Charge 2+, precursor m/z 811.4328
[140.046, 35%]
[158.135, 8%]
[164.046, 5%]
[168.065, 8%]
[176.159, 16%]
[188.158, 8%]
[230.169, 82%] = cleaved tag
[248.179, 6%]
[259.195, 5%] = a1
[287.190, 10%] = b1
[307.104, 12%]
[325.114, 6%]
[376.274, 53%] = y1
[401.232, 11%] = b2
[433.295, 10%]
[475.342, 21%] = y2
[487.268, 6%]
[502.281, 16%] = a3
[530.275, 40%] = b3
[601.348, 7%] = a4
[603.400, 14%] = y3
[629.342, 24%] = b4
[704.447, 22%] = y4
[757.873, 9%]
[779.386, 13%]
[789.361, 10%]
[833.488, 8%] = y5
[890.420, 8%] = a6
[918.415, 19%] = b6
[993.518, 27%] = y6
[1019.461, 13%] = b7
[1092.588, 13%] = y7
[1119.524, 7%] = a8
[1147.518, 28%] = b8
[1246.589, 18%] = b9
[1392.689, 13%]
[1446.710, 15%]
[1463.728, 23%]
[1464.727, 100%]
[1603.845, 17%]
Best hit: (tmt)-GNEVC(cam)ETQVK(tmt)
Reliability: 99%
Competing matches: none
Mods: a TMT 6/10/11-plex tag on the N-terminus, carbamidomethylation on C5 and a TMT 6/10/11-plex tag on K10
Chemical formula: C62[13C]8H118N16[15N]2O23S
Intensity explained: 58%
Bond coverage: 9 of 9
From protein: Aryl hydrocarbon receptor nuclear translocator (NEMVEDRAFT_v1g116698, A7SFT2)
Position in protein: 187-196
Observed mass: 1620.851 Da

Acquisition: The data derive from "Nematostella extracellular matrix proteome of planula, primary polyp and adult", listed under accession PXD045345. The sample under study is from Nematostella vectensis. Conditions of this sample: material: decellularized mesoglea (extracellular matrix). enzyme=trypsin. The instrument used was Q Exactive.